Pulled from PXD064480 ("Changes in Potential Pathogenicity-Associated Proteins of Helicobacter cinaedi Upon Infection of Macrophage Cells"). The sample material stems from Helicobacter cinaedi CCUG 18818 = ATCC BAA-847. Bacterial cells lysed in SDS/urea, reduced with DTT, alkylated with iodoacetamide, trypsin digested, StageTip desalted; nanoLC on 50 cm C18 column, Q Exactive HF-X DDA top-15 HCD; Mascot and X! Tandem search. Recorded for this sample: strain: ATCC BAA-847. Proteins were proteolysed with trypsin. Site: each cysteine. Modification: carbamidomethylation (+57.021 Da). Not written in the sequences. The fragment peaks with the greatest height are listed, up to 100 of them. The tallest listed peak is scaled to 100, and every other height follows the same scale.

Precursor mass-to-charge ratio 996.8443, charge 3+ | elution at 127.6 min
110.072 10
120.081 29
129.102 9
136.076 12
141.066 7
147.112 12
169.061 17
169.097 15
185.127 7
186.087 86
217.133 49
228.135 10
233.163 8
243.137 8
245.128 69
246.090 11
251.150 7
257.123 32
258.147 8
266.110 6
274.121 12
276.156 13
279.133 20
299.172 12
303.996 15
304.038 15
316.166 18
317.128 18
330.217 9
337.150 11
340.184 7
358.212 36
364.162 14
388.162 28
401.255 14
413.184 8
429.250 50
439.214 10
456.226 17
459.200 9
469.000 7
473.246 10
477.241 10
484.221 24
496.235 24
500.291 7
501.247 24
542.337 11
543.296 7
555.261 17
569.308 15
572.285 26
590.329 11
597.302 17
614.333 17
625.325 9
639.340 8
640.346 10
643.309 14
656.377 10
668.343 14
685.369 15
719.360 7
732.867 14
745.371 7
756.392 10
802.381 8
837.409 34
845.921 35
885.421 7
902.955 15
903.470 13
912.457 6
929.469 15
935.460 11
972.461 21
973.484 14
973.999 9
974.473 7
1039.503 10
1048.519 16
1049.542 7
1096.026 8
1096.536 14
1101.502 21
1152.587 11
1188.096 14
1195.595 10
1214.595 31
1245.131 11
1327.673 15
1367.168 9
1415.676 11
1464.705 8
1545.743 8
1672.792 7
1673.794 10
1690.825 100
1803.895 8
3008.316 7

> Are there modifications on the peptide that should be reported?
None.

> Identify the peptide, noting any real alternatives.
ANAPFIAINMAAIPEHLLESELFGYEK
Probability correct: 99%

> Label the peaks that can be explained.
imm H at 110.072, imm F at 120.081, y1-H2O at 129.102, imm Y at 136.076, y1 at 147.112, b2-NH3 at 169.061, int AP at 169.097, int IA at 185.127, b2 at 186.087, int PF-CO at 217.133, int IN at 228.135, int PF at 245.128, int NM at 246.090, int HL at 251.150, b3 at 257.123, y2-H2O at 258.147, int MAA at 274.121, y2 at 276.156, int AIN at 299.172, int APF at 316.166, int NMA at 317.128, b4-NH3 at 337.150, int IPE at 340.184, int PFI at 358.212, int PEH at 364.162, int NMAA at 388.162, int APFI at 429.250, y3 at 439.214, a5 at 473.246, int IPEH at 477.241, b5-NH3 at 484.221, y4 at 496.235, b5 at 501.247, int PEHLL at 590.329, b6-NH3 at 597.302, b6 at 614.333, y5 at 643.309, int PFIAIN at 656.377, b7-NH3 at 668.343, b7 at 685.369, y12^2+ at 732.867, y6 at 756.392, y14-NH3^2+ at 837.409, y14^2+ at 845.921, y7 at 885.421, y16-NH3^2+ at 929.469, y8 at 972.461, y17^2+ at 973.484, y19^2+ at 1096.026, y19^2+ isotope at 1096.536, y9 at 1101.502, y20^2+ at 1152.587, y21^2+ at 1188.096, y10 at 1214.595, y11 at 1327.673, y14-H2O at 1672.792, y14-NH3 at 1673.794, y14 at 1690.825, y15 at 1803.895

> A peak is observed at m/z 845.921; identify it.
The ion y14^2+ accounts for m/z 845.921: the last 14 residues (PEHLLESELFGYEK), charge 2+.

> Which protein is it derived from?
Transcriptional activator (flgR, A0AAI8MMB7), residues 189 to 215.